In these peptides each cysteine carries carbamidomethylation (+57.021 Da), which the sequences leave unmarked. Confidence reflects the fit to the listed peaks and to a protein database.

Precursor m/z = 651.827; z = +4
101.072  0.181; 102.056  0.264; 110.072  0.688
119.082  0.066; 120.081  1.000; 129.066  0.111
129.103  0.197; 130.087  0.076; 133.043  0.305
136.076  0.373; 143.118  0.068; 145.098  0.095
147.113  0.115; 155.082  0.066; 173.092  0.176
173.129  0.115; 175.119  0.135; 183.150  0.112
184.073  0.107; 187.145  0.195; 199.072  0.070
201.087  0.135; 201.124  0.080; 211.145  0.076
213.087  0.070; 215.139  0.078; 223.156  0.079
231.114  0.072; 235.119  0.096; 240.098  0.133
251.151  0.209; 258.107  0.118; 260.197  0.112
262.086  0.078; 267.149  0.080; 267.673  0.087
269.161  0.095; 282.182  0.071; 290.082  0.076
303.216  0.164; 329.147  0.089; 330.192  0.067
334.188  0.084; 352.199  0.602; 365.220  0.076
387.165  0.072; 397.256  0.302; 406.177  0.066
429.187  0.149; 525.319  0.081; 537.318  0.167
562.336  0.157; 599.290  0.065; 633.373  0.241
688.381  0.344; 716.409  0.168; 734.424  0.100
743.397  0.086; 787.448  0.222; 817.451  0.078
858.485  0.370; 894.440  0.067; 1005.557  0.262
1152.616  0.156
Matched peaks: y1+ +K (147.113), y2+ +L (260.197), y3+ +H (397.256), y4+ +Q (525.319), y5+ +Y (688.381), y6+ +V (787.448), y7+ +A (858.485), y8+ +F (1005.557), y9+ +F (1152.616), b2+ +TL (215.139), b3+ +H (352.199), b5+ +PI (562.336), b6+ +A (633.373), b7+ +T (734.424), y1-H2O+ (129.103), y1-NH3+ (130.087), b3-H2O+ (334.188), b7-H2O+ (716.409), a2+ (187.145), internal-AT-CO (145.098), internal-AT-H2O (155.082), internal-AT (173.092), internal-PI-CO (183.150), internal-AE (201.087), internal-PI (211.145), internal-LH-CO (223.156), internal-HP (235.119), internal-EQ-H2O (240.098), internal-LH (251.151), internal-EQ (258.107), internal-TC (262.086), internal-PIA (282.182), internal-CE (290.082), internal-AEQ (329.147), internal-YQH (429.187), immonium Q (101.072), immonium E (102.056), immonium H (110.072), immonium F (120.081), immonium C(cam) (133.043), immonium Y (136.076)
Top candidate: TLHPIATCETAEQFFAVYQHLK, 0.99
Calculated monoisotopic mass: 2603.2842 Da
Backbone bonds with an ion: 14 of 21
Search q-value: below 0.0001
Neutral mass: 2603.279 Da
Order not fixed by the main ion series: T1-L2, P4-I5, C8-Q13

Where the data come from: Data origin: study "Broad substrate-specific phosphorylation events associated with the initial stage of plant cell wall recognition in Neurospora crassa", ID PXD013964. The sample material stems from Neurospora crassa. Peptides were produced with trypsin as the protease. The experiment used Q Exactive as its mass spectrometer.